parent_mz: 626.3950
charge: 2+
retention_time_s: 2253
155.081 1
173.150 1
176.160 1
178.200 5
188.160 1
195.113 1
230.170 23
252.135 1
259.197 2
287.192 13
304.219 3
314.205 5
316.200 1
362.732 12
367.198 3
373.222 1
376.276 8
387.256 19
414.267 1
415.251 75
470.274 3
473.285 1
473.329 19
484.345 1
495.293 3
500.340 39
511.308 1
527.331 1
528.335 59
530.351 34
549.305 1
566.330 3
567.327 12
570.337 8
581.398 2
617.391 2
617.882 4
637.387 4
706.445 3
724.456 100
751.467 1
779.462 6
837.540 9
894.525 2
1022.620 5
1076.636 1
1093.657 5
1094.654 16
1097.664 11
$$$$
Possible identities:
  (tmt)-GQLPPGPK(tmt) (0.99)
Calculated monoisotopic mass: 1250.7753 Da
Bonds covered: 7 of 7
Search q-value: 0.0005
Protein: Cytochrome P450 2F2 (Cyp2f2, P33267)
Location: 28-35
Organism: Mus musculus
Order taken from the database: none
Interpreted peaks:
376.276 y1
473.329 y2
530.351 y3
314.205 y4++
724.456 y5
362.732 y5++
837.540 y6
287.192 b1
415.251 b2
528.335 b3
779.462 b6
511.308 b3-NH3
259.197 a1
387.256 a2
500.340 a3
751.467 a6
617.391 parent-H2O++
617.882 parent-NH3++
155.081 int. PG
195.113 int. PP
252.135 int. PPG
230.170 whole tag

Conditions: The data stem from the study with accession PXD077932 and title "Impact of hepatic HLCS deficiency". In terms of species, the sample is from Mus musculus. Conditions of this sample: run type: fraction series; material: liver; genotype: Hlcs floxed; time: 24 h fasted; tmt mix: eGFP-injected control and iCre-injected Hlcs liver knockout; fraction: 6. Proteolysis was carried out with trypsin. Note that the data were acquired on Orbitrap Fusion Lumos with HCD fragmentation.